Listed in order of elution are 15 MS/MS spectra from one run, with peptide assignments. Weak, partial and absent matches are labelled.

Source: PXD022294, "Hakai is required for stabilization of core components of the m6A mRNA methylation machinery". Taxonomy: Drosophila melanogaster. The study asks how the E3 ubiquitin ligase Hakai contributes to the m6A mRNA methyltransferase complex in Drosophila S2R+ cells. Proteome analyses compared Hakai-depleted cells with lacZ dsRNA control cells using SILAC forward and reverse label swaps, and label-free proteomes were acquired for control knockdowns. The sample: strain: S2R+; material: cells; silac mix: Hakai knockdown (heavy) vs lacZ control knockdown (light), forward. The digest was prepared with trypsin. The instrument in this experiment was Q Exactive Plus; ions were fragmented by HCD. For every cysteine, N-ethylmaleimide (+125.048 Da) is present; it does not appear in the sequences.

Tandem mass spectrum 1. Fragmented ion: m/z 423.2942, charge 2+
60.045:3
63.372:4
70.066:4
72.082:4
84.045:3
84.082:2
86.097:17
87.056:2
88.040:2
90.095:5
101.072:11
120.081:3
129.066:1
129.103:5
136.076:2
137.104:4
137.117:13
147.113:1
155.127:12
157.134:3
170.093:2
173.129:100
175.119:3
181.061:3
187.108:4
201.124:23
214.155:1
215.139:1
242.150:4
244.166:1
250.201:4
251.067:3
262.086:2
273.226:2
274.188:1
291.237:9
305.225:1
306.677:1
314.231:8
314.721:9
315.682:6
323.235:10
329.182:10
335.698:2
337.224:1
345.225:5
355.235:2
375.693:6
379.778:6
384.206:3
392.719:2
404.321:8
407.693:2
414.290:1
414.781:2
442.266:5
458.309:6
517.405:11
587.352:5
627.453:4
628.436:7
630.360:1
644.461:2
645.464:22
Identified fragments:
155.127: y1
291.237: y2
404.321: y3
517.405: y4
645.464: y5
323.235: y5++
379.778: y6++
201.124: b2
329.182: b3
442.266: b4
137.117: y1-H2O
273.226: y2-H2O
628.436: y5-NH3
314.721: y5-NH3++
60.045: a1
173.129: a2
414.290: parent-H2O++
414.781: parent-NH3++
214.155: internal-IQ-CO
242.150: internal-IQ
250.201: internal-IK(+8)
355.235: internal-IQI
84.045: Q-NH3 immonium
86.097: L/I immonium
101.072: Q immonium
Match: SIQIIK(+8)K(+8) (99%)
Monoisotopic mass: 844.5717 Da
Matched intensity: 71%
Measured neutral mass: 844.574 Da
Order not shown by the fragments: none

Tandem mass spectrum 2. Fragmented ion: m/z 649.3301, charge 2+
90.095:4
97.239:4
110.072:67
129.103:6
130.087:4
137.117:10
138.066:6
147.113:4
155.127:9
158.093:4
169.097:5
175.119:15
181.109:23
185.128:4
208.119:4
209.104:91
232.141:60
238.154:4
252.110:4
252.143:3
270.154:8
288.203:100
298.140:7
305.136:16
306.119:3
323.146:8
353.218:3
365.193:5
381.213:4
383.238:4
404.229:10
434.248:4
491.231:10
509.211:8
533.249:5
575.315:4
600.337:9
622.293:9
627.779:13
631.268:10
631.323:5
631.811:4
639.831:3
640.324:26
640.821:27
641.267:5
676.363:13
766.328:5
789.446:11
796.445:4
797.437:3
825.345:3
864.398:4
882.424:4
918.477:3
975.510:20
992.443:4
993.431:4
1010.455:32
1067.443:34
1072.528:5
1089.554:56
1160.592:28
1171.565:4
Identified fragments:
175.119: y1
288.203: y2
575.315: y5
676.363: y6
789.446: y7
975.510: y9
1089.554: y10
1160.592: y11
209.104: b2
323.146: b3
509.211: b5
622.293: b6
1010.455: b10
158.093: y1-NH3
1072.528: y10-NH3
305.136: b3-H2O
306.119: b3-NH3
992.443: b10-H2O
993.431: b10-NH3
181.109: a2
640.324: parent-H2O++
640.821: parent-NH3++
110.072: H immonium
Match: HANGQ(deam)ITTADLR (98%)
Monoisotopic mass: 1296.6422 Da
Matched intensity: 65%
Source protein: Succinate dehydrogenase [ubiquinone] flavoprotein subunit, mitochondrial (SdhA, Q94523)
Protein's organism: Drosophila melanogaster
Measured neutral mass: 1296.646 Da
Order not shown by the fragments: G4-Q5, T8-D10

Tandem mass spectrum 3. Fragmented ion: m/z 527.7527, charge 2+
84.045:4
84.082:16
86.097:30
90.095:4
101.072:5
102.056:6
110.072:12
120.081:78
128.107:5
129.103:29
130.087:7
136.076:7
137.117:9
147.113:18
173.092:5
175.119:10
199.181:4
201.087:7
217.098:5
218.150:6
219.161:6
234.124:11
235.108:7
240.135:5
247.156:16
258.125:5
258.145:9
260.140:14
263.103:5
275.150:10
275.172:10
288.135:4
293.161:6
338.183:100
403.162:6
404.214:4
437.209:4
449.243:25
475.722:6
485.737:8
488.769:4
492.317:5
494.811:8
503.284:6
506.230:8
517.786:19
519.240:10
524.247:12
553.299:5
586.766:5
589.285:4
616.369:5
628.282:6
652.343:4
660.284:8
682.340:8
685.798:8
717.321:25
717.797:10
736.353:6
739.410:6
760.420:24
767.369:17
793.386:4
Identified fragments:
175.119: y1
338.183: y2
524.247: y4
652.343: y5
767.369: y6
288.135: b2
403.162: b3
717.321: b6
260.140: a2
519.240: parent-NH3++
84.082: K-NH3 immonium
120.081: F immonium
136.076: Y immonium
Match: (+26)-NFDKADYR (85%)
Monoisotopic mass: 1053.4880 Da
Matched intensity: 41%
Source protein: transketolase (Tkt, Q9VHN7)
Protein's organism: Drosophila melanogaster
Measured neutral mass: 1053.491 Da
Order not shown by the fragments: N1-F2, A5-D6

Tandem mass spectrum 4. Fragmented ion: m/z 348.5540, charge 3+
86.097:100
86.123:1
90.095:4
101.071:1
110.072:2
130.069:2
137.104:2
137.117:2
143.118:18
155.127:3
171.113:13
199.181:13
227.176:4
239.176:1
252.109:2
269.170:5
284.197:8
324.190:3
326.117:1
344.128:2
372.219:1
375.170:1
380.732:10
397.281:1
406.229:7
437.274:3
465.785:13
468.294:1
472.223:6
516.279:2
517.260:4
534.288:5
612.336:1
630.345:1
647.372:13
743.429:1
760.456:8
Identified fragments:
155.127: y1
269.170: y2
406.229: y3
534.288: y4
647.372: y5
324.190: y5++
760.456: y6
380.732: y6++
437.274: y7++
465.785: y8++
171.113: b2
284.197: b3
397.281: b4
137.117: y1-H2O
516.279: y4-H2O
517.260: y4-NH3
630.345: y5-NH3
743.429: y6-NH3
372.219: y6-NH3++
143.118: a2
199.181: internal-LL-CO
227.176: internal-LL
252.109: internal-HN
86.097: L/I immonium
101.071: Q immonium
110.072: H immonium
Match: LGLLLQHNK(+8) (99%)
Monoisotopic mass: 1042.6379 Da
Matched intensity: 91%
Source protein: Importin subunit alpha (Pen, P52295)
Protein's organism: Drosophila melanogaster
Measured neutral mass: 1042.640 Da
Order not shown by the fragments: none

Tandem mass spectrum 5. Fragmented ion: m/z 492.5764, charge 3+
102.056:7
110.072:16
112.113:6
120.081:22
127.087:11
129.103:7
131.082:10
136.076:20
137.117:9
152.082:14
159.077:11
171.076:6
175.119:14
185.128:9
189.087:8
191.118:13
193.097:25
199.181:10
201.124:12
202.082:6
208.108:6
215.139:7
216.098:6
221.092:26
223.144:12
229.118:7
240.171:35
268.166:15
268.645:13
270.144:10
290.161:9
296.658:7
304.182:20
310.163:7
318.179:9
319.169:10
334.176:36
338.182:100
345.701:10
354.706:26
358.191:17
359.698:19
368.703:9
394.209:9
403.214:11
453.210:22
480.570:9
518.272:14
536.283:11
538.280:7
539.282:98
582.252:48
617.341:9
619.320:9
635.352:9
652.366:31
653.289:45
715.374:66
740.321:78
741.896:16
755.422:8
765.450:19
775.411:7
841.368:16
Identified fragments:
175.119: y1
338.182: y2
453.210: y3
582.252: y4
653.289: y5
740.321: y6
841.368: y7
536.283: b4
268.645: b4++
635.352: b5
318.179: b5++
368.703: b6++
290.161: b2-H2O
518.272: b4-H2O
617.341: b5-H2O
359.698: b6-H2O++
403.214: b7-H2O++
152.082: a1
131.082: internal-SA-CO
159.077: internal-SA
171.076: internal-TS-H2O
189.087: internal-TS
201.124: internal-VT
229.118: internal-LD
102.056: E immonium
110.072: H immonium
136.076: Y immonium
Match: (ac)-HKLDVTSAEDYR (85%)
Monoisotopic mass: 1474.7052 Da
Matched intensity: 46%
Measured neutral mass: 1474.707 Da
Order not shown by the fragments: H1-D4

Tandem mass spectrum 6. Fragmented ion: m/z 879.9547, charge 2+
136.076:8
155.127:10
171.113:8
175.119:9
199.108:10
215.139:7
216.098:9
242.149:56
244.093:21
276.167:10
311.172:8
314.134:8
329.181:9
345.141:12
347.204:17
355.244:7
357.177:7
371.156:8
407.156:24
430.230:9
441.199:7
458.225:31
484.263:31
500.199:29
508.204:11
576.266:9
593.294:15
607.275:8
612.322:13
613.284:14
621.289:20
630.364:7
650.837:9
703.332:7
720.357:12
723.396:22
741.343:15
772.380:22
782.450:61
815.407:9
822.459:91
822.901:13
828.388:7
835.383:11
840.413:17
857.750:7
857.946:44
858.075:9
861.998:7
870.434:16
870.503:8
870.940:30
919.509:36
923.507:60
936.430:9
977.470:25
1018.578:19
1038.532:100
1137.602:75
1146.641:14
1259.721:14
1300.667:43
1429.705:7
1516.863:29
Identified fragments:
175.119: y1
276.167: y2
347.204: y3
484.263: y4
612.322: y5
822.459: y7
923.507: y8
1038.532: y9
1137.602: y10
1300.667: y11
650.837: y11++
1429.705: y12
772.380: y13++
822.901: y14++
215.139: b2
329.181: b3
458.225: b4
621.289: b5
720.357: b6
835.383: b7
936.430: b8
311.172: b3-H2O
441.199: b4-NH3
703.332: b6-NH3
430.230: a4
593.294: a5
870.434: parent-H2O++
870.940: parent-NH3++
171.113: internal-TP-CO
199.108: internal-TP
216.098: internal-TN
242.149: internal-LQ
244.093: internal-NE
314.134: internal-DTP
345.141: internal-TNE
407.156: internal-NEY
508.204: internal-TNEY
136.076: Y immonium
Match: LTNEYVDTPLQHATR via the M+1 peak (90%)
Monoisotopic mass: 1756.8744 Da
Matched intensity: 66%
Source protein: Protein sprouty (sty, O44783)
Protein's organism: Drosophila melanogaster
Measured neutral mass: 1757.895 Da (M+1 peak)
Order not shown by the fragments: P9-L10

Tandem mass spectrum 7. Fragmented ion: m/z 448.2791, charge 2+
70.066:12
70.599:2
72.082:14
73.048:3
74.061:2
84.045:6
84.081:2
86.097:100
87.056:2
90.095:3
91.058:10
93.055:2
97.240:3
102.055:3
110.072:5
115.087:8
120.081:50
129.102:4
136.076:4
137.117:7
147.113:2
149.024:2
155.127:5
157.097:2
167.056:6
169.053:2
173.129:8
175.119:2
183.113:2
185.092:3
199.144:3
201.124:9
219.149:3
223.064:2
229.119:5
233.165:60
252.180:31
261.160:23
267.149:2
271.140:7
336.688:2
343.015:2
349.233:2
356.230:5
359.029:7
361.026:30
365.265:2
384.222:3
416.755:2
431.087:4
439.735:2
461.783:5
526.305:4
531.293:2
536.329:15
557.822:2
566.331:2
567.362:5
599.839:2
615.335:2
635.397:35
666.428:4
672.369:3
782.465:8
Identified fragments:
155.127: y1
252.180: y2
365.265: y3
536.329: y5
635.397: y6
782.465: y7
261.160: b2
531.293: b5
137.117: y1-H2O
233.165: a2
129.102: internal-VG-CO
157.097: internal-VG
271.140: internal-VGN
384.222: internal-VGNI
70.066: P immonium
72.082: V immonium
86.097: L/I immonium
87.056: N immonium
120.081: F immonium
Match: LFVGNIPK(+8) (99%)
Monoisotopic mass: 894.5418 Da
Matched intensity: 67%
Measured neutral mass: 894.544 Da
Order not shown by the fragments: G4-N5

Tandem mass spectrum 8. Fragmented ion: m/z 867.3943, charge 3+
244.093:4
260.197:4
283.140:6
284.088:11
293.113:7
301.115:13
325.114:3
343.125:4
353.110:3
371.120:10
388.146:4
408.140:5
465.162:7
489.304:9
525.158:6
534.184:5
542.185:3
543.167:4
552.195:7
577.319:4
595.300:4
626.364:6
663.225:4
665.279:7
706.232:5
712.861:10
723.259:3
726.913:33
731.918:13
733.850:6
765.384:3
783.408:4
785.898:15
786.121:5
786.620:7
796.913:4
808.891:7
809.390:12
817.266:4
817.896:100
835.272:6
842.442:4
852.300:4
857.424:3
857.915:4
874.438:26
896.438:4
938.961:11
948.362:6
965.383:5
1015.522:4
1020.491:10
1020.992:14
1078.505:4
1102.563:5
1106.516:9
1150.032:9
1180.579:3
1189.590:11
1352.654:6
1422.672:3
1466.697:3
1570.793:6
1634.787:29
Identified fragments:
260.197: y2
489.304: y4
626.364: y5
1015.522: y8
1102.563: y9
1189.590: y10
595.300: y10++
1352.654: y11
1466.697: y12
733.850: y12++
1634.787: y14
817.896: y14++
874.438: y15++
938.961: y16++
1020.491: y17++
1106.516: y19++
1150.032: y20++
301.115: b3
388.146: b4
723.259: b7
852.300: b8
965.383: b9
1570.793: y14-CH4SO
785.898: y14-CH4SO++
808.891: y14-H2O++
809.390: y14-NH3++
842.442: y15-CH4SO++
284.088: b3-NH3
371.120: b4-NH3
542.185: b6-H2O
543.167: b6-NH3
706.232: b7-NH3
835.272: b8-NH3
948.362: b9-NH3
244.093: internal-NE
283.140: internal-PAN
293.113: internal-YE
408.140: internal-DYE
465.162: internal-GDYE
1020.992: y17++ isotope
Match: GNESGDYEIPANYSSEM(ox)IHTQLK via the M+1 peak (99%)
Monoisotopic mass: 2598.1544 Da
Matched intensity: 74%
Source protein: Tyrosyl-DNA phosphodiesterase 1 (Tdp1, Q9VQM4)
Protein's organism: Drosophila melanogaster
Measured neutral mass: 2599.161 Da (M+1 peak)
Order not shown by the fragments: G1-E3, G5-D6, P10-A11, E16-I18, T20-Q21, L22-K23

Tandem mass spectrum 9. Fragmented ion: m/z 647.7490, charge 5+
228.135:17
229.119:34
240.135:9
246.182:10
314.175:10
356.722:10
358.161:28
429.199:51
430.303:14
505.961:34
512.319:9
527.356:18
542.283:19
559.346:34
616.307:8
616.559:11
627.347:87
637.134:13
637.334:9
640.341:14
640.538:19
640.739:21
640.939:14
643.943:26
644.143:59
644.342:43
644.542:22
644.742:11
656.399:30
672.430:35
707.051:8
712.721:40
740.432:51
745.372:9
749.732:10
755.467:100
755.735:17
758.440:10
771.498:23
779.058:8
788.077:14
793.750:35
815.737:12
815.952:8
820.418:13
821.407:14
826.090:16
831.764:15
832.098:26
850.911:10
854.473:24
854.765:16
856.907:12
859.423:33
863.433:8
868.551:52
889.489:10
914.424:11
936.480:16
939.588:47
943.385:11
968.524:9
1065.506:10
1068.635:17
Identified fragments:
246.182: y2
430.303: y4
559.346: y5
672.430: y6
771.498: y7
758.440: y13++
505.961: y13+++
815.952: y14++
889.489: y15++
712.721: y18+++
755.735: y19+++
793.750: y20+++
831.764: y21+++
512.319: b4
627.347: b5
314.175: b5++
740.432: b6
854.473: b7
968.524: b8
859.423: b14++
821.407: b20+++
850.911: b14-NH3++
643.943: parent-NH3^5
358.161: internal-LED
644.143: parent-NH3^5 isotope
644.342: parent-NH3^5 2nd isotope
644.542: parent-NH3^5 3rd isotope
832.098: y21+++ isotope
Match: LRLEDLNNETEKFDLHQHTQVLEALVK via the M+2 peak (99%)
Monoisotopic mass: 3231.6888 Da
Matched intensity: 51%
Source protein: Golgin-84 (Golgin84, Q8SZ63)
Protein's organism: Drosophila melanogaster
Measured neutral mass: 3233.709 Da (M+2 peak)
Order not shown by the fragments: L1-E4, T10-K12, L15-Q20, A24-L25, V26-K27

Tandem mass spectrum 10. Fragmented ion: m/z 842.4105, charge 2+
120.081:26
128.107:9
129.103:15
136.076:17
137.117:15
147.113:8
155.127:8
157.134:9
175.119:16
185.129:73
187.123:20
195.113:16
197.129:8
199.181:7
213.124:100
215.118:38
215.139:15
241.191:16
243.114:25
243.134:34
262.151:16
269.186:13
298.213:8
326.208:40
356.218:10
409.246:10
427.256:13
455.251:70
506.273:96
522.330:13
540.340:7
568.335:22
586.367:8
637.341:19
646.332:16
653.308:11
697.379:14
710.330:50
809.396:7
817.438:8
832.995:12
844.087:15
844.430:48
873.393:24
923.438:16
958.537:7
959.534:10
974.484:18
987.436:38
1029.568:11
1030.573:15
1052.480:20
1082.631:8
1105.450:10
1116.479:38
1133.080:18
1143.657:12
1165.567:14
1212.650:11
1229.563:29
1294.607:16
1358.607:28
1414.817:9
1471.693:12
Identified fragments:
175.119: y1
262.151: y2
506.273: y4
653.308: y5
710.330: y6
873.393: y7
987.436: y8
1116.479: y9
1229.563: y10
1358.607: y11
1471.693: y12
213.124: b2
326.208: b3
455.251: b4
568.335: b5
697.379: b6
974.484: b8
646.332: y6-CH4SO
809.396: y7-CH4SO
923.438: y8-CH4SO
1052.480: y9-CH4SO
1165.567: y10-CH4SO
1294.607: y11-CH4SO
195.113: b2-H2O
185.129: a2
298.213: a3
427.256: a4
540.340: a5
215.139: internal-IE-CO
243.134: internal-IE
356.218: internal-IEL
120.081: F immonium
136.076: Y immonium
Match: (ac)-AVIELENYGM(ox)PFSR (90%)
Monoisotopic mass: 1682.7974 Da
Matched intensity: 68%
Source protein: Succinate dehydrogenase [ubiquinone] flavoprotein subunit, mitochondrial (SdhA, Q94523)
Protein's organism: Drosophila melanogaster
Measured neutral mass: 1682.806 Da
Order not shown by the fragments: A1-V2, P11-F12

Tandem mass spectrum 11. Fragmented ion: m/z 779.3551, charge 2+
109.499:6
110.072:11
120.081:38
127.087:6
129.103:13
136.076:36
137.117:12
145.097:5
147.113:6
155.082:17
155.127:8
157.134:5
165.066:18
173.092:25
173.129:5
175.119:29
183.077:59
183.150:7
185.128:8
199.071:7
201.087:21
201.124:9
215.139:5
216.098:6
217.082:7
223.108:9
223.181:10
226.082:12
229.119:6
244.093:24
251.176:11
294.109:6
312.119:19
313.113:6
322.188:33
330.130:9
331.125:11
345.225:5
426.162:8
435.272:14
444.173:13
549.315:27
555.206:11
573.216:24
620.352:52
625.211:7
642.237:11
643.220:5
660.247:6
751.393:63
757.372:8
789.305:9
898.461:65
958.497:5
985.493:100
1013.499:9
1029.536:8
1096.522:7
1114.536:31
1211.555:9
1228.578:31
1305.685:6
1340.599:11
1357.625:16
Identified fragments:
175.119: y1
322.188: y2
435.272: y3
549.315: y4
620.352: y5
751.393: y6
898.461: y7
985.493: y8
1114.536: y9
1228.578: y10
1357.625: y11
201.087: b2
330.130: b3
444.173: b4
573.216: b5
660.247: b6
1096.522: y9-H2O
1211.555: y10-NH3
1340.599: y11-NH3
183.077: b2-H2O
312.119: b3-H2O
426.162: b4-H2O
555.206: b5-H2O
642.237: b6-H2O
643.220: b6-NH3
789.305: b7-H2O
173.092: a2
199.071: internal-SE-H2O
216.098: internal-EN-CO
217.082: internal-SE
226.082: internal-EN-H2O
244.093: internal-EN
313.113: internal-SEN-H2O
331.125: internal-SEN
120.081: F immonium
Match: (ac)-ASENESFMANIFR (85%)
Monoisotopic mass: 1556.6929 Da
Matched intensity: 75%
Measured neutral mass: 1556.696 Da
Order not shown by the fragments: A1-S2

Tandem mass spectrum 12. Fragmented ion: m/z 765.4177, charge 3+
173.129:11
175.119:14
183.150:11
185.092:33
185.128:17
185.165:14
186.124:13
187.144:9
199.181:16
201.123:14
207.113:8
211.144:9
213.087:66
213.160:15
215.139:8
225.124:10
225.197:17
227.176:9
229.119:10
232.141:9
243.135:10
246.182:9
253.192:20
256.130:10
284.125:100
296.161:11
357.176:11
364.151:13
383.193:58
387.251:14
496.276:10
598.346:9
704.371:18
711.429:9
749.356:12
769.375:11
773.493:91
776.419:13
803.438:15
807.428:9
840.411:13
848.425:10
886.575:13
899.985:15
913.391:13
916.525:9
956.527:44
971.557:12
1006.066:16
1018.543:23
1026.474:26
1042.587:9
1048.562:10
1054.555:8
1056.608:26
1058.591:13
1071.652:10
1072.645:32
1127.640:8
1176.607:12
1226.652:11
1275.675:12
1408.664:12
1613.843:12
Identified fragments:
246.182: y2
173.129: y3++
773.493: y7
387.251: y7++
886.575: y8
1072.645: y10
1613.843: y15
807.428: y15++
899.985: y17++
956.527: y18++
1006.066: y19++
213.087: b2
284.125: b3
383.193: b4
496.276: b5
1408.664: b14
185.092: a2
256.130: a3
183.150: internal-LP-CO
185.128: internal-LA
185.165: internal-VI-CO
186.124: internal-GK
211.144: internal-LP
213.160: internal-VI
215.139: internal-EL-CO
225.124: internal-EL-H2O
243.135: internal-EL
Match: (+26)-DAAVIGKPDEEAGELPLAFVVK (40%)
Measured neutral mass: 2293.231 Da

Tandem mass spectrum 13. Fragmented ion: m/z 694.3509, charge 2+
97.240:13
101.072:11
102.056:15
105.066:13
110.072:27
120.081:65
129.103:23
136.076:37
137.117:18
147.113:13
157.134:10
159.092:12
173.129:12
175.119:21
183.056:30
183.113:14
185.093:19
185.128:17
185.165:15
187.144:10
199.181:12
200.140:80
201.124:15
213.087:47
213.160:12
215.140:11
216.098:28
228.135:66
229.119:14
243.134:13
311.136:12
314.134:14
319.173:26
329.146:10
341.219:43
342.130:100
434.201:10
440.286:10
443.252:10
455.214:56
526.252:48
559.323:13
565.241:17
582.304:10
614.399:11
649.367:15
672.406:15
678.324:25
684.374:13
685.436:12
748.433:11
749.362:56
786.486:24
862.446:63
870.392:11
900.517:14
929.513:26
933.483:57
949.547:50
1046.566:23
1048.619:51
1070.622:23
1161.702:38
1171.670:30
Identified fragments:
175.119: y1
319.173: y3
434.201: y4
565.241: y5
678.324: y6
749.362: y7
862.446: y8
933.483: y9
1046.566: y10
213.087: b2
342.130: b3
455.214: b4
526.252: b5
185.093: a2
314.134: a3
102.056: E immonium
Match: (+26)-DAELAIALMDGSR (90%)
Monoisotopic mass: 1386.6813 Da
Matched intensity: 36%
Source protein: FI21236p1 (rump, Q9VHC7)
Protein's organism: Drosophila melanogaster
Measured neutral mass: 1386.687 Da
Order not shown by the fragments: D1-A2, G11-S12

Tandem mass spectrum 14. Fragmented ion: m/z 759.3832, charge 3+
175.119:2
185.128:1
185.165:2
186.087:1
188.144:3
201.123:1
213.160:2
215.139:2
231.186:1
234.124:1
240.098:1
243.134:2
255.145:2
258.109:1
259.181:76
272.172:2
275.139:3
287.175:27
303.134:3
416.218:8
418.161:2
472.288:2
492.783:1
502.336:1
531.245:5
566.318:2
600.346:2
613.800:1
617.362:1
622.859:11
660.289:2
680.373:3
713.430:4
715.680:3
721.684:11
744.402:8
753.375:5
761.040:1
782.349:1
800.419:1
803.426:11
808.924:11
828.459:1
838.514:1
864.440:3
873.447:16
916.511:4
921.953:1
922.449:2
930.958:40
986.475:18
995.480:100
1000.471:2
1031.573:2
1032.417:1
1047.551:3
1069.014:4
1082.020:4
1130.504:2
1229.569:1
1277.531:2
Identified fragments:
175.119: y1
272.172: y2
472.288: y4
600.346: y5
713.430: y6
828.459: y7
492.783: y8++
566.318: y9++
622.859: y10++
680.373: y11++
744.402: y12++
808.924: y13++
873.447: y14++
930.958: y15++
995.480: y16++
1069.014: y17++
287.175: b2
416.218: b3
531.245: b4
660.289: b5
1032.417: b8
782.349: b12++
255.145: y2-NH3
864.440: y14-H2O++
921.953: y15-H2O++
922.449: y15-NH3++
986.475: y16-H2O++
259.181: a2
753.375: parent-H2O+++
201.123: internal-SL
240.098: internal-EQ-H2O
258.109: internal-EQ
Match: (+26)-LFEDEEQDLFRDLQSLPR (85%)
Monoisotopic mass: 2275.1121 Da
Matched intensity: 83%
Source protein: AT21416p (Past1, Q8T8W3)
Protein's organism: Drosophila melanogaster
Measured neutral mass: 2275.128 Da
Order not shown by the fragments: S15-L16

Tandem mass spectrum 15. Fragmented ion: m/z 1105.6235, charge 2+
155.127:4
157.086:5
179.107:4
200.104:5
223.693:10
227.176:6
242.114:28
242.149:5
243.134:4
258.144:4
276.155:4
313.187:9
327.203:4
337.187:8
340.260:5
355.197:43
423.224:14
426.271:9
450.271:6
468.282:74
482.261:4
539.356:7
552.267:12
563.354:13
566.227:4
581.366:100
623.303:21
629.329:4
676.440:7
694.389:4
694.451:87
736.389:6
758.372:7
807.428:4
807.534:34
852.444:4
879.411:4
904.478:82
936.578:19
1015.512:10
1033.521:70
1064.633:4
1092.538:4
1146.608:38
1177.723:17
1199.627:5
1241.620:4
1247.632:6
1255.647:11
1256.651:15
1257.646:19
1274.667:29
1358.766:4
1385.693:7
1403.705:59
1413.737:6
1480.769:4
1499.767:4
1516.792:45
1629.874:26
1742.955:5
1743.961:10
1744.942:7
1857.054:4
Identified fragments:
276.155: y2
423.224: y3
552.267: y4
623.303: y5
736.389: y6
807.428: y7
904.478: y8
1033.521: y9
1146.608: y10
1274.667: y11
1403.705: y12
1516.792: y13
1629.874: y14
1742.955: y15
242.114: b2
355.197: b3
468.282: b4
581.366: b5
694.451: b6
807.534: b7
936.578: b8
1064.633: b9
1177.723: b10
258.144: y2-H2O
1015.512: y9-H2O
1256.651: y11-H2O
1257.646: y11-NH3
1385.693: y12-H2O
1499.767: y13-NH3
337.187: b3-H2O
450.271: b4-H2O
563.354: b5-H2O
676.440: b6-H2O
327.203: a3
227.176: internal-IL
242.149: internal-QI
243.134: internal-LE
340.260: internal-ILL
482.261: internal-PALAE
629.329: internal-PALAEF
1743.961: y15 isotope
Match: (ac)-AQILLLLEQIEPALAEFEK (85%)
Monoisotopic mass: 2209.2246 Da
Matched intensity: 88%
Source protein: RE66761p (Tom70, Q8MT29)
Protein's organism: Drosophila melanogaster
Measured neutral mass: 2209.232 Da
Order not shown by the fragments: A1-Q2, E18-K19